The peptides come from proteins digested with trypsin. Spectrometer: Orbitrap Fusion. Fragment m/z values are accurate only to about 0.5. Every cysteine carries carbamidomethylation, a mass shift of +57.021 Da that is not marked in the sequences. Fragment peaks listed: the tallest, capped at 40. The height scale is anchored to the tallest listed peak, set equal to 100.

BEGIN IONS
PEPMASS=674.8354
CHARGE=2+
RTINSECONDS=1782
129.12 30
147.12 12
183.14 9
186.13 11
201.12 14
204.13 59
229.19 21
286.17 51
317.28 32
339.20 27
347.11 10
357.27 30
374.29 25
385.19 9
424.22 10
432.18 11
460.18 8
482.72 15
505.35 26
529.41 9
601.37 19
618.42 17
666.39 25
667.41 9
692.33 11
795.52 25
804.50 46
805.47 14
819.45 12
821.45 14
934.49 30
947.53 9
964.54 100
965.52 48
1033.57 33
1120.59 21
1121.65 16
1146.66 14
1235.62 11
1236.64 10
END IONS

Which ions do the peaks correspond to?
y1 (147.12) | y2 (204.13) | y3 (317.28) | y4 (374.29) | y5 (505.35) | y6 (618.42) | y8 (804.50) | y9 (964.54) | y9++ (482.72) | y11 (1120.59) | y12 (1235.62) | b2 (229.19) | b3 (286.17) | b4 (385.19) | y1-H2O (129.12) | y2-H2O (186.13) | y6-NH3 (601.37) | a2 (201.12) | a4 or y4-NH3 (357.27) | y9-NH3 or a9 (947.53) | y8 isotope (805.47) | y9 isotope (965.52) | y11 isotope (1121.65) | y12 isotope (1236.64)

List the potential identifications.
1. LDGVCGEIMGIGK, confident

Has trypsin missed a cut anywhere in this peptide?
Missed cleavages: none.

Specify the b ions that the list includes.
b2, b3 and b4.

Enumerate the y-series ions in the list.
y1, y2, y3, y4, y5, y6, y8, y9, y11 and y12.

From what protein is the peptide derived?
Small ribosomal subunit protein uS10 (rps10, A9A3J7), residues 17 to 29.